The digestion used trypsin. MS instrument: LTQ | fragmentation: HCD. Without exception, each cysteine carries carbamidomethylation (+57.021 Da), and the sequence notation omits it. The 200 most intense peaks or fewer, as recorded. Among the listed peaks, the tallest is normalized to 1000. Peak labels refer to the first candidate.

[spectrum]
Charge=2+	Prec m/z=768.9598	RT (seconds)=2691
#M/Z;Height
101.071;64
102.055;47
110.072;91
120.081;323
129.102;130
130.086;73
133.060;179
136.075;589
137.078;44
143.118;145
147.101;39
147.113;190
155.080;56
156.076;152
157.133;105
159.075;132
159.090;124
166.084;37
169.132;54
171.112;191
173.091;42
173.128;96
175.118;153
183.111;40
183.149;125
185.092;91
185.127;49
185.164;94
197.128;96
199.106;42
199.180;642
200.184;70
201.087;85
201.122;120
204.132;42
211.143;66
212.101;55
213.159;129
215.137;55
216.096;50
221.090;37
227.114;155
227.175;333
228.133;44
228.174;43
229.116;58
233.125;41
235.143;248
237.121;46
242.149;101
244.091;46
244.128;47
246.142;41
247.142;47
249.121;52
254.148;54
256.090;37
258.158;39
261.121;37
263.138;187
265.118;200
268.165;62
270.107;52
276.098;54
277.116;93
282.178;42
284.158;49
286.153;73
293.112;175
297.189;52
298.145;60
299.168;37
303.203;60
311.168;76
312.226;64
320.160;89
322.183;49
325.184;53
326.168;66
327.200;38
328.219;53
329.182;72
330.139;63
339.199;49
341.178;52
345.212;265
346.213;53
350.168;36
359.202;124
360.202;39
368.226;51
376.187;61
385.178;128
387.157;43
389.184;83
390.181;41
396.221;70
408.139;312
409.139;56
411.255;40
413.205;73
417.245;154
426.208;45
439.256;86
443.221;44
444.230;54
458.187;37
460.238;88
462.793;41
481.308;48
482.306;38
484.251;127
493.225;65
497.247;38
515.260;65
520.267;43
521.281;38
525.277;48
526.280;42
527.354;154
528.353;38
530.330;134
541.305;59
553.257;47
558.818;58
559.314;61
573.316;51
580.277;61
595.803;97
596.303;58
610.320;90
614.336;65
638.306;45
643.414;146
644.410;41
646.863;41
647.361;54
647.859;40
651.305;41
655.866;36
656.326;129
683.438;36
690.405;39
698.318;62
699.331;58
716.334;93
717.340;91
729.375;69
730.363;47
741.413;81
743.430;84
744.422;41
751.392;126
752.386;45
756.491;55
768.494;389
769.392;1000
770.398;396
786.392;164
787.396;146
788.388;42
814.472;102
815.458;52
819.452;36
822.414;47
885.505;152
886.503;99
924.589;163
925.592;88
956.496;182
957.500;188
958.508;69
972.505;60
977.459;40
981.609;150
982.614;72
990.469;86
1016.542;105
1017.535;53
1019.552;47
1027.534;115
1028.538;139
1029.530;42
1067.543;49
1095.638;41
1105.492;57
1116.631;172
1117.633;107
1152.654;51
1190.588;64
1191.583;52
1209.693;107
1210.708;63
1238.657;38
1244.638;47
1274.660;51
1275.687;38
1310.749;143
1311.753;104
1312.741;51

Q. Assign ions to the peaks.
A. 147.11 = y1 +K, 303.20 = y3 +GV, 417.25 = y4 +N, 530.33 = y5 +I, 643.41 = y6 +L, 756.49 = y7 +L, 924.59 = y9 +PA, 462.79 = y9(2+), 981.61 = y10 +G, 1209.69 = y13 +GGN, 1310.75 = y14 +T, 227.18 = b2 +II, 328.22 = b3 +T, 129.10 = y1-H2O, 130.09 = y1-NH3, 646.86 = y14-H2O(2+), 647.36 = y14-NH3(2+), 199.18 = a2, 200.18 = a2 iso1, 647.86 = y14-NH3(2+) iso1, 925.59 = y9 iso1, 982.61 = y10 iso1, 1311.75 = y14 iso1

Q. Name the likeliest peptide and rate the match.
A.
* IITGGNGPALLINGVK (high)
Probable co-eluting peptide: YEDLMAAGIIDPTK, 2+, precursor 768.89. Ions: 293.11 = b2, 345.21 = y3, 408.14 = b3, 460.24 = y4, 743.43 = y7, 814.47 = y8, 885.51 = y9, 1016.54 = y10